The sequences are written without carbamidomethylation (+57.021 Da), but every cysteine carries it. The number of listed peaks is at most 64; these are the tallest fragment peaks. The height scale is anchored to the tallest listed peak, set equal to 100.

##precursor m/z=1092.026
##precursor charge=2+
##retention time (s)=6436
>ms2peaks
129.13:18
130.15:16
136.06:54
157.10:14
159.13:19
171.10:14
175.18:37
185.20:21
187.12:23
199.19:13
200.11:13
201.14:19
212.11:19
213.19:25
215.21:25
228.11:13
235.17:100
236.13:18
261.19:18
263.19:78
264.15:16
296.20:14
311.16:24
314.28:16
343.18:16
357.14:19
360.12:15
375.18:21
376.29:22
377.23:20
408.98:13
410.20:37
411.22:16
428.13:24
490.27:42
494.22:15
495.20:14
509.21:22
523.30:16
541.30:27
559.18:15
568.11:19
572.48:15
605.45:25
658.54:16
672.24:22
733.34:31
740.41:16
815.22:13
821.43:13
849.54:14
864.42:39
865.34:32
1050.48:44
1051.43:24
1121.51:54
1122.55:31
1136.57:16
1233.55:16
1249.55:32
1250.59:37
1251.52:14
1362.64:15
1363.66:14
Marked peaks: 235.17 [a2], 263.19 [b2], 1121.51 [y9], 1050.48 [y8], 490.27 [y4], 864.42 [y7], 175.18 [y1], 1249.55 [y10], 1122.55 [y9 isotope], 733.34 [y6], 605.45 [y5], 1051.43 [y8 isotope], 376.29 [b3], 377.23 [y3], 159.13 [W immonium], 360.12 [y3-NH3], 1362.64 [y11], 1363.66 [y11 isotope], 157.10 [y1-H2O], 821.43 [b8]
Suggested sequence: YVITGTDALQAWMQDLSDR
Probability correct: 99%
Modifications: none
Chemical formula: C95H147N25O32S
Theoretical neutral mass: 2182.0365 Da
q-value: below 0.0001
Measured neutral mass: 2182.037 Da

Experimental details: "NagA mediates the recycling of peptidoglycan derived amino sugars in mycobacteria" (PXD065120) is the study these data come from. The sample comes from Mycolicibacterium smegmatis. The protein sample was treated with trypsin for digestion. What were the spectra measured on? Orbitrap Fusion. MS2 resolution: low (0.5 m/z tolerance).